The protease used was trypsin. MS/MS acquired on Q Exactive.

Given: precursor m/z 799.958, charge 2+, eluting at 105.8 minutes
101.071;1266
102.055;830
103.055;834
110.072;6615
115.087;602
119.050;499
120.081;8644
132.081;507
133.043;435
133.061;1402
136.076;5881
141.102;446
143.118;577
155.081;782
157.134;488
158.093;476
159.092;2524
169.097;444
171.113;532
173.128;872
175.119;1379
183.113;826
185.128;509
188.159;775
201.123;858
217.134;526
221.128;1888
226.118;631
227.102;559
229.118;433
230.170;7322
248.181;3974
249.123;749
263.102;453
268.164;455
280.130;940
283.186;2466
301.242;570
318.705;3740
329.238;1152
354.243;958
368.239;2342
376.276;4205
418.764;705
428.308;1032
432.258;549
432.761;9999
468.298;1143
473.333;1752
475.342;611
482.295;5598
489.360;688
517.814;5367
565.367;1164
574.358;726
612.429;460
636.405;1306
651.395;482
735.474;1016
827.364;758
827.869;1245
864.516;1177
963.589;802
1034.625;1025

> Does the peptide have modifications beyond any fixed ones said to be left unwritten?
Yes. Modification entry: a TMT 6/10/11-plex tag on the N-terminus.

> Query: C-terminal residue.
Asparagine, symbol N.

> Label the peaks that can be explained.
102.055 → immonium E
110.072 → immonium H
120.081 → immonium F
133.061 → y1
143.118 → int AV-CO
157.134 → int AL-CO
171.113 → int AV
185.128 → int AL
201.123 → int VE-CO
221.128 → int TF-CO
229.118 → int VE
230.170 → tag ion
249.123 → int TF
263.102 → y2-NH3
280.130 → y2
301.242 → a1
329.238 → b1
428.308 → b2
432.761 → b6++
482.295 → b7++
517.814 → b8++
565.367 → b3
574.358 → b9++
636.405 → b4
651.395 → b11-H2O++
735.474 → b5
864.516 → b6
963.589 → b7
1034.625 → b8

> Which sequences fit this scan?
(+229.16)-VVHAVEVALATFN
Reliability: firm, 99%

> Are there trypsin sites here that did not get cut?
No missed cleavages.